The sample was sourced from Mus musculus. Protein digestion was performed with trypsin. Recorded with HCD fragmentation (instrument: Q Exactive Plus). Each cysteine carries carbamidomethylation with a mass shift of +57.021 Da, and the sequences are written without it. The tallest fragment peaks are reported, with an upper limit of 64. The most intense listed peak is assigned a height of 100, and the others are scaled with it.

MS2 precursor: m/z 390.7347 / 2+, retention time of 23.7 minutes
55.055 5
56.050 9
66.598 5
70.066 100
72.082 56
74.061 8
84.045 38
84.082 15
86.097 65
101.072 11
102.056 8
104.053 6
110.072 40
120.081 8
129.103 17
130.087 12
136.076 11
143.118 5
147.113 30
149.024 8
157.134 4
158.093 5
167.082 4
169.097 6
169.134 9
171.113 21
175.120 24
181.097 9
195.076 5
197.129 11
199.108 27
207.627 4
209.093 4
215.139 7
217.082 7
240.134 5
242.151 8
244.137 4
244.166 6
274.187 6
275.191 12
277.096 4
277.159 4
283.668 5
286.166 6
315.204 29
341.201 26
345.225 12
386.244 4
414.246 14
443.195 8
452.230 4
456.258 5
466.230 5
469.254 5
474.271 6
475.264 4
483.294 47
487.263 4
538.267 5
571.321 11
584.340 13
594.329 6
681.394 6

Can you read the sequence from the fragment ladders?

In neutral form, the 2+ precursor at m/z 390.7347 has a mass of 779.455 Da.

y series | from C-terminus | start H2O + H+ (19.018):
y1 147.113: +128.095 = K
y3 315.204: +168.091 = a gap that may be A + P (this step gives no order)
y4 386.244: +71.040 = A
y5 483.294: +97.050 = P
y6 584.340: +101.046 = T
y7 681.394: +97.054 = P
Last y ion to whole peptide (MH+): 99.07 = V

Sequence with mass gaps: VPTPA[gap 168.091]K.

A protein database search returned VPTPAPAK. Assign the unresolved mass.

168.091: PA, 168.090 by calculation
The peptide's calculated mass is 779.454 Da.

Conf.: very high
Marked peaks: 70.066 [imm. P], 72.082 [imm. V], 74.061 [imm. T], 84.082 [imm. K-NH3], 129.103 [y1-H2O], 130.087 [y1-NH3], 147.113 [y1], 169.097 [int. PA], 169.134 [a2], 171.113 [int. PT-CO], 181.097 [int. PT-H2O], 197.129 [b2], 199.108 [int. PT], 240.134 [int. APA], 242.151 [y5++], 283.668 [y6-H2O++], 315.204 [y3], 341.201 [y7++], 386.244 [y4], 483.294 [y5], 584.340 [y6], 681.394 [y7]